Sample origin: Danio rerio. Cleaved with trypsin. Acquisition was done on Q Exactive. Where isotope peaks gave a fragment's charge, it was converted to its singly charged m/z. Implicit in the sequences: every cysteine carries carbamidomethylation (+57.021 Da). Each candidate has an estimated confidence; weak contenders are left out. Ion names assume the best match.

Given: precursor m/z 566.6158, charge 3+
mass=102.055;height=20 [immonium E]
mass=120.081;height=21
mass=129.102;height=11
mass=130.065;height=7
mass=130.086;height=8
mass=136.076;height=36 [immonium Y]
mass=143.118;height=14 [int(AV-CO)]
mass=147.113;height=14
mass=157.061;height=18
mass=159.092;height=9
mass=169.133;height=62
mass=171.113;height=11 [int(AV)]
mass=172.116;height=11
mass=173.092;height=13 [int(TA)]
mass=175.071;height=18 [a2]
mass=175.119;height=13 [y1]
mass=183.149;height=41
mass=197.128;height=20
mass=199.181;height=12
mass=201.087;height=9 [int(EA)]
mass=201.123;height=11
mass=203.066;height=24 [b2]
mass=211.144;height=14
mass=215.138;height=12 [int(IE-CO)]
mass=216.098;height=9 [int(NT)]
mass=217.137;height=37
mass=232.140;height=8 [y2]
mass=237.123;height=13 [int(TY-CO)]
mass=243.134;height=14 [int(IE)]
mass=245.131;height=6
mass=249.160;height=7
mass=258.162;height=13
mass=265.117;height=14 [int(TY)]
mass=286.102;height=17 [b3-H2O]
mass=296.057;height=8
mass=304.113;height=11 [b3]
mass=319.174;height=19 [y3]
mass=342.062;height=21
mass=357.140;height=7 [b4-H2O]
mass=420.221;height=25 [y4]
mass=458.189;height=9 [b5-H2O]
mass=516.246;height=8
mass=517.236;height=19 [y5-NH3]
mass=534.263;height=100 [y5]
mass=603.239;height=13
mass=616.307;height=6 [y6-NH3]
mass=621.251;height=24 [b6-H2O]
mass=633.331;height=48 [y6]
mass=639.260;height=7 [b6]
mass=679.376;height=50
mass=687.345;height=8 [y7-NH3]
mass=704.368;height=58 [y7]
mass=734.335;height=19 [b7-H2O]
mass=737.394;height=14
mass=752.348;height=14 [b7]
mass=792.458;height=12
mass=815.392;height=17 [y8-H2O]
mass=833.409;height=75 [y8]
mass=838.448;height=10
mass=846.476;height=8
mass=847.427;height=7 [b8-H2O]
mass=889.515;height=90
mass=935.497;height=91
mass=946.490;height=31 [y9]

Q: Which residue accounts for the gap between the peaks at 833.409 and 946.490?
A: The residue matching the gap of 113.081 is leucine or isoleucine (L/I), residue mass 113.084.

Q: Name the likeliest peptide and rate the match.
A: SDTATYIIEAVNTSGR
Confidence: very strong, 99%

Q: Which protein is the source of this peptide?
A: Titin isoform X1 (ttn.1, A0AC58GHJ4), residues 8030 to 8045.

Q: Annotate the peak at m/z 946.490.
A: m/z 946.490 represents y9, namely the last 9 residues (IEAVNTSGR), charge 1+.

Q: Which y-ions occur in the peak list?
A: y1, y2, y3, y4, y5, y6, y7, y8 and y9.